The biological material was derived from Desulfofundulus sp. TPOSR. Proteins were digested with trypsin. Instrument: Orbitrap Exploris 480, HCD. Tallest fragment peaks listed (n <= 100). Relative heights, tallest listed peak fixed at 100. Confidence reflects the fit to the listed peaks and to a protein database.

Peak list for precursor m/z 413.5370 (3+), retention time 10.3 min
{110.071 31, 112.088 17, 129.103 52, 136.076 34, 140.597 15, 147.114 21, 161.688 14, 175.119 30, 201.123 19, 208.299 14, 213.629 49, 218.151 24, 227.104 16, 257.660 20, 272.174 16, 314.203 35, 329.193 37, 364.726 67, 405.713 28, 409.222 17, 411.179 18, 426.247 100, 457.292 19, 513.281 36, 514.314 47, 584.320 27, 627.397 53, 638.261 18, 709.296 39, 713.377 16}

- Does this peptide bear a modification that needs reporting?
  No reportable modification.

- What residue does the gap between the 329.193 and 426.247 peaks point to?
  For a gap of 97.054, the match is proline (P), with residue mass 97.053.

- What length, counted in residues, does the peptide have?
  Its length is 11 residues.

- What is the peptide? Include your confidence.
  * QYHPEASPGPR (prob. 0.99)

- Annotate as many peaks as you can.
  m/z 110.071: immonium H
m/z 112.088: immonium R-NH3
m/z 136.076: immonium Y
m/z 175.119: y1
m/z 213.629: y4++
m/z 227.104: PE internal
m/z 272.174: y2
m/z 329.193: y3
m/z 405.713: y8++
m/z 409.222: y4-NH3
m/z 411.179: b3-H2O
m/z 426.247: y4
m/z 513.281: y5
m/z 584.320: y6
m/z 638.261: b5-NH3
m/z 709.296: b6-NH3

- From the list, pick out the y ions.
  y1, y2, y3, y4, y5, y6 and y8.

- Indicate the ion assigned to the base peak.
  The ion y4 accounts for m/z 426.247: the last 4 residues (PGPR), charge 1+.

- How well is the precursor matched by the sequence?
  The theoretical value, m/z 413.5353, yields a relative error of +4.2 ppm.

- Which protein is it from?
  Carbamoyl phosphate synthase small chain (carA, A0A6N7IS43, Desulfofundulus thermobenzoicus), residues 331 to 341; it is shared, with other genes numbering 1.